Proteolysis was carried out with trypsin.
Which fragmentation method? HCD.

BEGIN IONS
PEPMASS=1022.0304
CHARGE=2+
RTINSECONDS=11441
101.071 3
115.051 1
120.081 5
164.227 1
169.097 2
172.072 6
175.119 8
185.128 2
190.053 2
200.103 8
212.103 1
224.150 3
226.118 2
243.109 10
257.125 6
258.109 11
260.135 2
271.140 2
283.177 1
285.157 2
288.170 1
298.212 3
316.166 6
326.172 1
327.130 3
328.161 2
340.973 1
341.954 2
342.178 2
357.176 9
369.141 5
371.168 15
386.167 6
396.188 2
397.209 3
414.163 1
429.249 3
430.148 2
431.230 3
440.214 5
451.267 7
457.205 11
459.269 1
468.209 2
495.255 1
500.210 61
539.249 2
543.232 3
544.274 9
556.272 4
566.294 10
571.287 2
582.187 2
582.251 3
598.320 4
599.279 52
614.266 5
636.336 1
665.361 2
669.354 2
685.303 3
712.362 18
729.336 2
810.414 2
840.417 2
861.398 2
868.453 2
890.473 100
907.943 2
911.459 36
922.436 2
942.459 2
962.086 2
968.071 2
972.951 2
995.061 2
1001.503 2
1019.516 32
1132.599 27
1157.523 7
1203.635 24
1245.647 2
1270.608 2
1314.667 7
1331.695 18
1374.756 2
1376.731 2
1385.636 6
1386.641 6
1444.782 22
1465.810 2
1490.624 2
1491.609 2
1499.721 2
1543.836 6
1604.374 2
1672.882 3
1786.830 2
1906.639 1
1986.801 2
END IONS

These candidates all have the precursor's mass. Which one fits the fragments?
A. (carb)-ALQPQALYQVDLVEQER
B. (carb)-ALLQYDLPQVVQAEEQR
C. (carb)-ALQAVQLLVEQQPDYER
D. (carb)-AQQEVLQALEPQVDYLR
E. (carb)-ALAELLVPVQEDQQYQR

Pick D, (carb)-AQQEVLQALEPQVDYLR.

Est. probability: 99%
Peak annotations: imm. Q 101.071; b1 115.051; y1 175.119; internal AL 185.128; internal QA 200.103; internal PQ 226.118; b2 243.109; internal QQ 257.125; internal QE 258.109; internal QEV 357.176; b3 371.168; internal QQE 386.167; internal PQVD 440.214; y3 451.267; b4 500.210; y4 566.294; a5 571.287; b5-NH3 582.251; b5 599.279; y5 665.361; b6 712.362; b7 840.417; y7 890.473; b8 911.459; y8-H2O 1001.503; y8 1019.516; y9 1132.599; y10 1203.635; y11-NH3 1314.667; y11 1331.695; y12 1444.782; y13 1543.836; y14 1672.882